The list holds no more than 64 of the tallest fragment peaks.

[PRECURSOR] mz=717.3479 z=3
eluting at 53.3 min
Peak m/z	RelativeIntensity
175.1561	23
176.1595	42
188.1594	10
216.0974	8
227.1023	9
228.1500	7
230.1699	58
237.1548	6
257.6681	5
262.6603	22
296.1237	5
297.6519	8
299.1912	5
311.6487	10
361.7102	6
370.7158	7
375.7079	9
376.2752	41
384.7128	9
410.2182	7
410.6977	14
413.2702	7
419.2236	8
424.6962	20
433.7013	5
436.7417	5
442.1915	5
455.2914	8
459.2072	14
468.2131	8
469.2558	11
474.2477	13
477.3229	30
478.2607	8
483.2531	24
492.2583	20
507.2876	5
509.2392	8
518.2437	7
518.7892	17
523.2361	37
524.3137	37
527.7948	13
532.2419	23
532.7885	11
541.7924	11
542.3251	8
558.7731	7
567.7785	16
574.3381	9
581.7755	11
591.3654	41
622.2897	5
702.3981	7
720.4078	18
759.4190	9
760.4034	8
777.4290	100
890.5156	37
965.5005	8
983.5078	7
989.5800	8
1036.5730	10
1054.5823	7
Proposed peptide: [TMT6plex]-S[Phospho]RS[Phospho]PESQVIGENTK[TMT6plex] (leaning, 65%); else [TMT6plex]-S[Phospho]RSPES[Phospho]QVIGENTK[TMT6plex] (doubtful, 25%); else [TMT6plex]-SRS[Phospho]PES[Phospho]QVIGENTK[TMT6plex] (doubtful, 5%)
The fragments leave the site open.
Measured neutral mass: 2149.022 Da
Marked peaks for the leading candidate: 376.2752 is y1 | 477.3229 is y2 | 591.3654 is y3 | 720.4078 is y4 | 777.4290 is y5 | 890.5156 is y6 | 989.5800 is y7 | 574.3381 is y3-NH3 | 702.3981 is y4-H2O | 759.4190 is y5-H2O | 760.4034 is y5-NH3 | 455.2914 is b2-H3PO4 | 228.1500 is b2-H3PO4++ | 622.2897 is b3-H3PO4 | 311.6487 is b3-H3PO4++ | 424.6962 is b5-H3PO4++ | 468.2131 is b6-H3PO4++ | 532.2419 is b7-H3PO4++ | 581.7755 is b8-H3PO4++ | 216.0974 is int SQ | 227.1023 is int PE | 442.1915 is int PESQ | 230.1699 is whole tag

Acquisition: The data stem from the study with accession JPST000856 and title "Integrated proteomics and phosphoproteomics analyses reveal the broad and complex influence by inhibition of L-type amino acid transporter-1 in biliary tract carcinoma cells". Sample origin: Homo sapiens. Recorded for this sample: strain: KKU-100; material: biliary tract cancer cells; extract: IMAC phosphopeptide enrichment. The enzyme used for digestion was trypsin. MS instrument: Q Exactive.